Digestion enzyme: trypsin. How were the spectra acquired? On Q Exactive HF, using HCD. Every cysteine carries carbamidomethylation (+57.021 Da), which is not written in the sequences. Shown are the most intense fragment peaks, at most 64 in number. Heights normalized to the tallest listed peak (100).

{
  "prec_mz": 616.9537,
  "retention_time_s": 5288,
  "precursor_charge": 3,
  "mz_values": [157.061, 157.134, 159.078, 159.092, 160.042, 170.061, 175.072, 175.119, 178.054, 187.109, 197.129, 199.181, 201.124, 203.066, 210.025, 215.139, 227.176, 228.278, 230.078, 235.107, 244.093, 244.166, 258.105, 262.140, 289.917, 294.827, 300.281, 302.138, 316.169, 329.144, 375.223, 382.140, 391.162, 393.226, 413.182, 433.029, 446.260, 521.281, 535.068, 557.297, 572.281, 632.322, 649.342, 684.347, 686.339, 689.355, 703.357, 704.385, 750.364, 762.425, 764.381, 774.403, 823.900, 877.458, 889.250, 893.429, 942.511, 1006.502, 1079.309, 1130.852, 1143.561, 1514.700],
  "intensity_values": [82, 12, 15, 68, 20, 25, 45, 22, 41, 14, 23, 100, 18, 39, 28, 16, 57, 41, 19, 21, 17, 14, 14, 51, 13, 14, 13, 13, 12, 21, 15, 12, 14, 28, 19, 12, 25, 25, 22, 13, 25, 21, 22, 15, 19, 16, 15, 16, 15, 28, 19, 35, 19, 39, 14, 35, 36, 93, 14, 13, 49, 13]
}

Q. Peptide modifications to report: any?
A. No reportable modification.

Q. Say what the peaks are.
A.
mz,ion
175.119,y1 +R
393.226,y3 +AF
521.281,y4 +Q
649.342,y5 +Q
762.425,y6 +I
877.458,y7 +D
1006.502,y8 +E
1143.561,y9 +H
572.281,y9++
750.364,y12++ +DQL
823.900,y13++ +F
203.066,b2 +SD
632.322,y5-NH3
684.347,y11-NH3++
413.182,b7-H2O++
175.072,a2
391.162,int FDQ

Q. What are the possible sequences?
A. SDFDQLHEDIQQAFR
Probability: 0.99